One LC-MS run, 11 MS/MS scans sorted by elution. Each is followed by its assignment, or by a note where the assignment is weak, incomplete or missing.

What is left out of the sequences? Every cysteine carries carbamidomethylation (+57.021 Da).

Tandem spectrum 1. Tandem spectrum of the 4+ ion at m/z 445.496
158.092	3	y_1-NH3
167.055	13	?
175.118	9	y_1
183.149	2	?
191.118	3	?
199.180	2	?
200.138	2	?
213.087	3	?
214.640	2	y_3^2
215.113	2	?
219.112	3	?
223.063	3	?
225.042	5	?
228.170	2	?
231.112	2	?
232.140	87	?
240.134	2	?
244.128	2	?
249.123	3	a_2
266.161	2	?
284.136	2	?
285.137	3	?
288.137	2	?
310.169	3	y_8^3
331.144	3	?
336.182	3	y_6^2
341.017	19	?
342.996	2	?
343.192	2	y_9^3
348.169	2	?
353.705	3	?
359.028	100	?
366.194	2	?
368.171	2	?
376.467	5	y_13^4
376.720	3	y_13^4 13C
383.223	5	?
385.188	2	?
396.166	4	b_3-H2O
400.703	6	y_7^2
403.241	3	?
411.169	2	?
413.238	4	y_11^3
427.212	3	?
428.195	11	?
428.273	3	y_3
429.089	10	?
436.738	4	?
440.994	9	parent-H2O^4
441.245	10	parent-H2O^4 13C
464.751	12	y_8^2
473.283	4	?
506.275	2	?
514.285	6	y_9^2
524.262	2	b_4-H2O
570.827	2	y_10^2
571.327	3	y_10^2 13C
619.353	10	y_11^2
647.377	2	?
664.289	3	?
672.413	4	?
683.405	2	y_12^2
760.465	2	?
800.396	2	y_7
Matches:
#1 EFHKPLVKEGADRPR [very strong, 99%]

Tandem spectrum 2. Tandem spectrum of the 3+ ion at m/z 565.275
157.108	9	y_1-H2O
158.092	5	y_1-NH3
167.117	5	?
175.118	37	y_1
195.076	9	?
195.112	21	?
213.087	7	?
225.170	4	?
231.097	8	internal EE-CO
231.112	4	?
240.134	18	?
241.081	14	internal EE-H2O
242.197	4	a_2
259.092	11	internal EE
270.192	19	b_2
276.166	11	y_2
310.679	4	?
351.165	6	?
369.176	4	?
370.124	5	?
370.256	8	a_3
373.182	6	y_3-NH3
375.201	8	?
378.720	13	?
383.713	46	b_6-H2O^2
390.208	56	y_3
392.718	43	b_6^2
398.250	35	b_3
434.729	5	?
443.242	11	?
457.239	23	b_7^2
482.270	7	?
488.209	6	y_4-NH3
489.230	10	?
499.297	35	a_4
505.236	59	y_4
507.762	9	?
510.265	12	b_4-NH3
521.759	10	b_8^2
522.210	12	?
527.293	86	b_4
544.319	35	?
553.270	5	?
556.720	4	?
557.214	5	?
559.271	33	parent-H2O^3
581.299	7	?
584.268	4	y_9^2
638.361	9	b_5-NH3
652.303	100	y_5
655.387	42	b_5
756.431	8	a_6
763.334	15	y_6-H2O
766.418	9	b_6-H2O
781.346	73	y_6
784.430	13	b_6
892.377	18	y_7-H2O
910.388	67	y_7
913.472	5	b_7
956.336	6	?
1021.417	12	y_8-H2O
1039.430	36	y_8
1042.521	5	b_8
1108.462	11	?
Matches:
#1 RLQEKEEEFDNTR [very strong, 99%]

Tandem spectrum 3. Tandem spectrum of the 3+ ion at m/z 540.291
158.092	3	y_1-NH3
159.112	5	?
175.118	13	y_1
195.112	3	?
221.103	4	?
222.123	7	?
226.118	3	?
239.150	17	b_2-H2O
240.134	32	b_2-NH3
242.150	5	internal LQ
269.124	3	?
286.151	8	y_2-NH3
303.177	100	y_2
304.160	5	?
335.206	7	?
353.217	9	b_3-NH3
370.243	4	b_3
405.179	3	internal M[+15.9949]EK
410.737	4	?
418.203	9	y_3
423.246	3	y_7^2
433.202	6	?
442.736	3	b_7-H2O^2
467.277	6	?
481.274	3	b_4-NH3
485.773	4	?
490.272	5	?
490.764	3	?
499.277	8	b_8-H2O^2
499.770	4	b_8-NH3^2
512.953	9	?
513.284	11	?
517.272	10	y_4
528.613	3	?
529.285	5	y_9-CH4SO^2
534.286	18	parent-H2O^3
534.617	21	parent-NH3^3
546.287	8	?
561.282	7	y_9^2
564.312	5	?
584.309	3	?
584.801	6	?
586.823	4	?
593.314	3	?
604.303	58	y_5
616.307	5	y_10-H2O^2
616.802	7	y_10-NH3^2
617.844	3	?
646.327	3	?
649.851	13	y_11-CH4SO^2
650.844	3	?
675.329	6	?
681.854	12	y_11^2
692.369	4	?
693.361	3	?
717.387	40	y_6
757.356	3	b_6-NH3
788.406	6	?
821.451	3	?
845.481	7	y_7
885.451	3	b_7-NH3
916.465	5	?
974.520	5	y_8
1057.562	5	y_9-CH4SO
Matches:
#1 QKLQM[+15.9949]EKLSVDQR [very strong, 99%]

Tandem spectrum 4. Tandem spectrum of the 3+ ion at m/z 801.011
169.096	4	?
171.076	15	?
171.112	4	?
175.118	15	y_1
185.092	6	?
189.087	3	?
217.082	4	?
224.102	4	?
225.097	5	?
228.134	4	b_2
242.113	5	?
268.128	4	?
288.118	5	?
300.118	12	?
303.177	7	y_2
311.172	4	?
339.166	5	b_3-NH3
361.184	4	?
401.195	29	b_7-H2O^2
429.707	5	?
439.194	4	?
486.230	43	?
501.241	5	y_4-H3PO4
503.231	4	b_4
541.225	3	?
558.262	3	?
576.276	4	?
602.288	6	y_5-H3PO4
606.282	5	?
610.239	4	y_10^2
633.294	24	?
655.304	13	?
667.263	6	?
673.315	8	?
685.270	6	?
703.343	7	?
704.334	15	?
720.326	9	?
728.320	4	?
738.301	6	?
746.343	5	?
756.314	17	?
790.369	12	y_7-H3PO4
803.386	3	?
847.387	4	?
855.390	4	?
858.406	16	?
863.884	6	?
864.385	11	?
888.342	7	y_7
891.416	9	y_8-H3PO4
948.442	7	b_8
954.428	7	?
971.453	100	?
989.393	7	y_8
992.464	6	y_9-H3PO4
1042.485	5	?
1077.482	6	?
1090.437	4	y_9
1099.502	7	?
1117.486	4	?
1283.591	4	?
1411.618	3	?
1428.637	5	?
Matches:
#1 LNQM[+15.9949]KSTEFSETTSTTS[+79.9663]EQR [strong, 90%]
#2 LNQM[+15.9949]KSTEFSETTSTT[+79.9663]SEQR [very weak, 5%]
Localization is not certain.

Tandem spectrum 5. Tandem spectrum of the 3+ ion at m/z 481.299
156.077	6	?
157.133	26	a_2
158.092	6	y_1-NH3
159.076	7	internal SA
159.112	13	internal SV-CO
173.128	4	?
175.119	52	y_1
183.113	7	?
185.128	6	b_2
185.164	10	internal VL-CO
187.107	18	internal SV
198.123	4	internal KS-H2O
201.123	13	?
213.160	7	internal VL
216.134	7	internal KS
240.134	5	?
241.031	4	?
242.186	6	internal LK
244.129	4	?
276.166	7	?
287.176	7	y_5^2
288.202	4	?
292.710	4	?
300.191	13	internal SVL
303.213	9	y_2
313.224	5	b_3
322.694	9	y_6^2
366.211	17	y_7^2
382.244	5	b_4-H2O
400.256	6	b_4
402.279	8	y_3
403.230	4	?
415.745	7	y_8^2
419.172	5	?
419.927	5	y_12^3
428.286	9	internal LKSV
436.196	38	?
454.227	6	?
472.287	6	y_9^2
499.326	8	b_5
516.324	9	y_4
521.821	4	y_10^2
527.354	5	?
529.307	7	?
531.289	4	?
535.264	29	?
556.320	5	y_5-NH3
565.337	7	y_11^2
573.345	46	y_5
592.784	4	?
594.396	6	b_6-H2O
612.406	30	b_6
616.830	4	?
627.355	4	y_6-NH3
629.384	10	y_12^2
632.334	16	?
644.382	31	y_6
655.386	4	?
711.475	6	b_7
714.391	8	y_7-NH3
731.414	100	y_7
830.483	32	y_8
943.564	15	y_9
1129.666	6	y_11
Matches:
#1 ALKSVLVSAGNVKR [very strong, 99%]

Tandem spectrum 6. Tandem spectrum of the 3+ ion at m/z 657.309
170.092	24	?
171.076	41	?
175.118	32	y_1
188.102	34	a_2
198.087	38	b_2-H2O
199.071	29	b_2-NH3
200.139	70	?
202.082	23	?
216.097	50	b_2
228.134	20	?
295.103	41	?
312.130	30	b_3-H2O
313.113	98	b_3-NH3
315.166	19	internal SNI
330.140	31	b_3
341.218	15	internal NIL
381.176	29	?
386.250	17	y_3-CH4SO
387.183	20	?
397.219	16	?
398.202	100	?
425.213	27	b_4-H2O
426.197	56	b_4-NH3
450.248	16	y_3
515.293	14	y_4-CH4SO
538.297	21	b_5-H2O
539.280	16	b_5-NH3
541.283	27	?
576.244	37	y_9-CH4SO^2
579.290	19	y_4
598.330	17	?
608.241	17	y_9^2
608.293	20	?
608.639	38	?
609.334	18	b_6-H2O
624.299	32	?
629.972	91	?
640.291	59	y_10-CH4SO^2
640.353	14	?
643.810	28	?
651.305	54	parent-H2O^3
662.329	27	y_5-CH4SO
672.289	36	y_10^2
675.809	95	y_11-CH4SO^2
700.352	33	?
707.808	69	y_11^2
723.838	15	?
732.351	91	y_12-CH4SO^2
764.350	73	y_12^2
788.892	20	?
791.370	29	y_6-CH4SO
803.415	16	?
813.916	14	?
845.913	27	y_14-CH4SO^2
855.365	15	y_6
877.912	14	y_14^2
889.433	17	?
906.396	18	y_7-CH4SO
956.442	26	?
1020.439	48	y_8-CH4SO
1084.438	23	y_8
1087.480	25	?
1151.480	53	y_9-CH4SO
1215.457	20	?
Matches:
#1 QSNILAKMNDEM[+15.9949]EKM[+15.9949]R [very strong, 99%]

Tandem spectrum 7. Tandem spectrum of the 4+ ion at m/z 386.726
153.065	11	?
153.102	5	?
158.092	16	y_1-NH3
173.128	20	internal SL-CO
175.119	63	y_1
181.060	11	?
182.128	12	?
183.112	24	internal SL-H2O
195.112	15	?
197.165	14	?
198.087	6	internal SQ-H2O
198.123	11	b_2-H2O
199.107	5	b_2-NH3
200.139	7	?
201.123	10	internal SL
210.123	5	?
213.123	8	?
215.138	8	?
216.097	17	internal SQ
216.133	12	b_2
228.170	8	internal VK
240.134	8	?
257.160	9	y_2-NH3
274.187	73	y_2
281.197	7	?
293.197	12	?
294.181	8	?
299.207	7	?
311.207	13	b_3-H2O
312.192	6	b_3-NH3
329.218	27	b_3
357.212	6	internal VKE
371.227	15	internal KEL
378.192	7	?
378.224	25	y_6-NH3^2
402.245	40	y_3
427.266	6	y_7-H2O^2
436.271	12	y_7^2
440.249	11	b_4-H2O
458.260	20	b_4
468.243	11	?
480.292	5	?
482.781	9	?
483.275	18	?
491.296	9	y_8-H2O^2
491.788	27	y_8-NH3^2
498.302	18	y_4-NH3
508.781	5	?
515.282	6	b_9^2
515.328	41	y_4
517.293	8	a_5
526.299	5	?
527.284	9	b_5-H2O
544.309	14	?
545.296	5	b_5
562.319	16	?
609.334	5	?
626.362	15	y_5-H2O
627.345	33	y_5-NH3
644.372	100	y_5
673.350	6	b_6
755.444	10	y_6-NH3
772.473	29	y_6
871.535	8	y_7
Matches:
#1 KSLESQVKELQVR [very strong, 99%]

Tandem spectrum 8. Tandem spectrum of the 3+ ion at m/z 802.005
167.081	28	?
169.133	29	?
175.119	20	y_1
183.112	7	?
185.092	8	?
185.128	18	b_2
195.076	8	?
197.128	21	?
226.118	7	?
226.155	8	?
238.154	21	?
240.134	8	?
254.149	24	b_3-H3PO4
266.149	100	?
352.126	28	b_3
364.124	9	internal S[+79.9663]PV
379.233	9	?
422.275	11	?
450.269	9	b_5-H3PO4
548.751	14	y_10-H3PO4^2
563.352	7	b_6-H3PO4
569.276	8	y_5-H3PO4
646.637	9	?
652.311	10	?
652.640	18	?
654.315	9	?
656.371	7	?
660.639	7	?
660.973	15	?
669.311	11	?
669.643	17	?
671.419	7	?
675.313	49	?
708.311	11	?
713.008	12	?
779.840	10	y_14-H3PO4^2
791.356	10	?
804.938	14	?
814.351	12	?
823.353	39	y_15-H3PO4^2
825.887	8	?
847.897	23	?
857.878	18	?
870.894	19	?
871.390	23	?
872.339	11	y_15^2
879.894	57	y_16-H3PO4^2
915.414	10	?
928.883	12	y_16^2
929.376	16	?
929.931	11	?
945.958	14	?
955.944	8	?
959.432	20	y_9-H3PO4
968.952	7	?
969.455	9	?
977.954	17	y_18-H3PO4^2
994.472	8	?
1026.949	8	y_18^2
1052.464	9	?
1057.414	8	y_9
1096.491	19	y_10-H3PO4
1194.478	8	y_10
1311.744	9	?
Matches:
#1 ALS[+79.9663]PVLSEM[+15.9949]SVHSTAMS[+79.9663]HTSR [weak, 55%]
#2 ALS[+79.9663]PVLSEM[+15.9949]SVHSTAMSHTS[+79.9663]R [very weak, 15%]
#3 ALS[+79.9663]PVLSEM[+15.9949]SVHS[+79.9663]TAMSHTSR [very weak, 5%]
#4 ALS[+79.9663]PVLSEM[+15.9949]SVHSTAMSHT[+79.9663]SR [very weak, 5%]
#5 another sequence or form [very weak, 20%]
Localization is not certain.

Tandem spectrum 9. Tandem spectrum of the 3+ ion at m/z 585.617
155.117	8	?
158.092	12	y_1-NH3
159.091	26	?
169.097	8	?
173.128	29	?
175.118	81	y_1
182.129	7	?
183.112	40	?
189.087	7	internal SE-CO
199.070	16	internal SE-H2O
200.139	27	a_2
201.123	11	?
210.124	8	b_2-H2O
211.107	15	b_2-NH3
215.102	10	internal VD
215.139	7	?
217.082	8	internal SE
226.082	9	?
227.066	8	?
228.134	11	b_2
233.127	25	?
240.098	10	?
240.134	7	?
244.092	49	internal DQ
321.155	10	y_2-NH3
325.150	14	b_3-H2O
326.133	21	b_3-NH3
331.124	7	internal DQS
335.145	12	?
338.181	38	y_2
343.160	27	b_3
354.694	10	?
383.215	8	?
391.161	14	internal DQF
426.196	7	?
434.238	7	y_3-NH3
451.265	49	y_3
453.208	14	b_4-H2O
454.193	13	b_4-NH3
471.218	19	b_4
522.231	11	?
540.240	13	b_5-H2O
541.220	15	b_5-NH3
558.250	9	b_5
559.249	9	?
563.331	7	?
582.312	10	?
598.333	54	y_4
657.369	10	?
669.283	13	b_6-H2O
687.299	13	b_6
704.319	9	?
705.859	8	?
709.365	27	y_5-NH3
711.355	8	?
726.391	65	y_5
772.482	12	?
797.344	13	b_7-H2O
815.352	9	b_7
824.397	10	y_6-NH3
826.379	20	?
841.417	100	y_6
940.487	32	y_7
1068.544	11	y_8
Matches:
#1 QVDQSEQVDQFLYR [very strong, 99%]

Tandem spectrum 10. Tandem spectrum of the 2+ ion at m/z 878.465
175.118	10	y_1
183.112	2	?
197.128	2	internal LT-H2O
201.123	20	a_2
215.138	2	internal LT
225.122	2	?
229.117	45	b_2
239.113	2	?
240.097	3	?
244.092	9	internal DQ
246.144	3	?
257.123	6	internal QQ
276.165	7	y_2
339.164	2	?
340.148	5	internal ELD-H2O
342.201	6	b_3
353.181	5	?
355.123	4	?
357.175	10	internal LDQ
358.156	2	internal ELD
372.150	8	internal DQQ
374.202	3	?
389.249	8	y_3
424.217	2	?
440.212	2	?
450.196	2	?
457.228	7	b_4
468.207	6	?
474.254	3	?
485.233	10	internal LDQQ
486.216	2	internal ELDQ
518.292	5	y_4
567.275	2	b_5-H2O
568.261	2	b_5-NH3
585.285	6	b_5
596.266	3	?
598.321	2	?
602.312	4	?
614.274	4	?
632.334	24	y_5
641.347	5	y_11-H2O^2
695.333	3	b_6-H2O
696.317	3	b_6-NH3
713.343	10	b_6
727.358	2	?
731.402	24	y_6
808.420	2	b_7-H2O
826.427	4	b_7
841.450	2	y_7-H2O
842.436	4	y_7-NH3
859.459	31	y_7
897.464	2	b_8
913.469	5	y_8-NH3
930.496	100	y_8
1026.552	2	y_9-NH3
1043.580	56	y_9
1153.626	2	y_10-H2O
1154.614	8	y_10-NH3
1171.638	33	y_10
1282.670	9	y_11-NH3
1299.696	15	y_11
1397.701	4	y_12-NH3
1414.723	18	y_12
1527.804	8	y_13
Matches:
#1 VELDQQIAQVNELTR [very strong, 99%]

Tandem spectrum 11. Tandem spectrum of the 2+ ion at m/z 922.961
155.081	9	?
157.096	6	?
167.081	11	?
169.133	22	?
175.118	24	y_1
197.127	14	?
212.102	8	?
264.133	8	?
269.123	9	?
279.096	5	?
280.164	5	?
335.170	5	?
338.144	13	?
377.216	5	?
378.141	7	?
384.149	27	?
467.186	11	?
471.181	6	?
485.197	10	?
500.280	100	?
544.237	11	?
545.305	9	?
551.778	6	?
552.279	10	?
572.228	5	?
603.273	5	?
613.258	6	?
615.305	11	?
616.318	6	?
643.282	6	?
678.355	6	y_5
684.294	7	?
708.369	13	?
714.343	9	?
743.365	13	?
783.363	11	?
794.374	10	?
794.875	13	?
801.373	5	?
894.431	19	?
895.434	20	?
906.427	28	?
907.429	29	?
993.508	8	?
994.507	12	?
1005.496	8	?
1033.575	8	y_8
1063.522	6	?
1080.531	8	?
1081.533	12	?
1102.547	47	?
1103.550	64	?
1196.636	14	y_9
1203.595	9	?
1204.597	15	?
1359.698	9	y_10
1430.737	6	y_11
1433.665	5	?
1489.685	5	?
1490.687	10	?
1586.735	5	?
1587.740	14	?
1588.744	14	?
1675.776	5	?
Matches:
#1 GDIEAYYNLKVQEFR [strong, 90%]

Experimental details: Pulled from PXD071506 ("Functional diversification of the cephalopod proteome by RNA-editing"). Species listed for the study: Homo sapiens and Doryteuthis pealeii. The protein sample was treated with trypsin for digestion. Instrument: Orbitrap Exploris 480 (fragmentation by HCD).